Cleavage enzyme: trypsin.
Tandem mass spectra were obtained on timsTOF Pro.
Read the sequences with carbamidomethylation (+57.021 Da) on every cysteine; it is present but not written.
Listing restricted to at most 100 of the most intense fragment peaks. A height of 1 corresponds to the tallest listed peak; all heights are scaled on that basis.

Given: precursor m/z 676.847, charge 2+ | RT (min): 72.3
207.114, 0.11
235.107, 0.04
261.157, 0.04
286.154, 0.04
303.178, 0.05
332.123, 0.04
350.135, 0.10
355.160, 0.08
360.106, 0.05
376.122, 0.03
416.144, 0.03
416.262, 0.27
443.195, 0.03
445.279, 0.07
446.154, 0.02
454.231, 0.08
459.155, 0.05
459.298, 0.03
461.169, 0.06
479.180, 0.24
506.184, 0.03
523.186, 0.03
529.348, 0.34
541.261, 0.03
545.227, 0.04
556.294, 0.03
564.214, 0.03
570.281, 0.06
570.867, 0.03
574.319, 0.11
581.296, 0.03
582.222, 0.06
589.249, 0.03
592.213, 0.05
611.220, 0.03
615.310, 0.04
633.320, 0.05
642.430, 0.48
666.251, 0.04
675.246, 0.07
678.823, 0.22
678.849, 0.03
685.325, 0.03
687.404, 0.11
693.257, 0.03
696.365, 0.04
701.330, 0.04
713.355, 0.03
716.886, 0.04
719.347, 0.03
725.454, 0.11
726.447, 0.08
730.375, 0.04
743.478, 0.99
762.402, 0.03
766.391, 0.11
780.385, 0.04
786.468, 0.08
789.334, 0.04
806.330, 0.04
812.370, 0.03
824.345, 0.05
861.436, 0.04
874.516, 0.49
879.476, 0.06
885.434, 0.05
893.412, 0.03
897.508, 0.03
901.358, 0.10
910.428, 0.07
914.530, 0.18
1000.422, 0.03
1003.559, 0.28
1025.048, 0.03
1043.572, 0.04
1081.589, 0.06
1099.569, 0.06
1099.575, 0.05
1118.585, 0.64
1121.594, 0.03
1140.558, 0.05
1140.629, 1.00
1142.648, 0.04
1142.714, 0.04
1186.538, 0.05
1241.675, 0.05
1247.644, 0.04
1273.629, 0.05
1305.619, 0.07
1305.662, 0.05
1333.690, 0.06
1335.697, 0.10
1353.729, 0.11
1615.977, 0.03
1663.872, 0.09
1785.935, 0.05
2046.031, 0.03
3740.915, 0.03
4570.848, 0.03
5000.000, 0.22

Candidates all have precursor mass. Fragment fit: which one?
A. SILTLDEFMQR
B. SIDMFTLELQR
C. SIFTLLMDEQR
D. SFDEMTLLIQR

D fits best.

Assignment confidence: very high
Annotated peaks: y6 = 743.478, y9 = 1118.585, y7 = 874.516, y5 = 642.430, y4 = 529.348, y8 = 1003.559, y3 = 416.262, b4 = 479.180, a2 = 207.114, b3 = 350.135, y6-NH3 = 726.447, b4-H2O = 461.169, b7 = 824.345, y2 = 303.178, b5-H2O = 592.213, b7-H2O = 806.330, b2 = 235.107, y2-NH3 = 286.154, y10-H2O = 1247.644, b3-H2O = 332.123, b6-H2O = 693.257, internal-FDEM = 523.186